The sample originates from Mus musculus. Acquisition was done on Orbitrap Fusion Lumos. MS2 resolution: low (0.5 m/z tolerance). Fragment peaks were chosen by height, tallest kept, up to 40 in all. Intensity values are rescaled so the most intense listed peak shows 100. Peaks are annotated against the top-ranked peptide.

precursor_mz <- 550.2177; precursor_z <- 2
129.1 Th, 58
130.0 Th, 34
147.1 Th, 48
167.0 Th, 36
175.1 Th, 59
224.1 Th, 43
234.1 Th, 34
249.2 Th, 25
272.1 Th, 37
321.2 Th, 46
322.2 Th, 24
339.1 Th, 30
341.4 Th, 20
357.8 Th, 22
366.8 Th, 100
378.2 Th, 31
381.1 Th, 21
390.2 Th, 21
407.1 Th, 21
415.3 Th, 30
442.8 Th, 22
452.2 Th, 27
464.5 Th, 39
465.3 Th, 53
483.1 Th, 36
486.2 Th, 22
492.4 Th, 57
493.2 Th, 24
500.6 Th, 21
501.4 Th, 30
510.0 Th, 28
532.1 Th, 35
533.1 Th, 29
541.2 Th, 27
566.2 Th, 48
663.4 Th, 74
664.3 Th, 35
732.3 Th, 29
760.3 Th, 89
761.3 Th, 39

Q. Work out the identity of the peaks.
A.
  147.1 y1 +K
  234.1 y2 +S
  321.2 y3 +S
  378.2 y4 +G
  465.3 y5 +S
  566.2 y6 +T
  663.4 y7 +P
  464.5 y9(2+) +PS[+79.9663]
  129.1 y1-H2O
  732.3 y8-H3PO4
  366.8 y8-H3PO4(2+)
  339.1 b4-H3PO4
  501.4 precursor-H3PO4(2+)
  541.2 precursor-H2O(2+)
  664.3 y7 13C

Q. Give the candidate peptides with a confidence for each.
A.
- DGPS[+79.9663]PTSGSSK, 0.99

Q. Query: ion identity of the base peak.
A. The signal at m/z 366.8 corresponds to y8-H3PO4(2+), namely the last 8 residues (SPTSGSSK), charge 2+ after loss of phosphoric acid.

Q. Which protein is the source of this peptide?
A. Ryanodine receptor 2 (Ryr2, E9Q401), residues 2359 to 2369.

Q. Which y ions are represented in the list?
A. y1, y2, y3, y4, y5, y6, y7 and y9.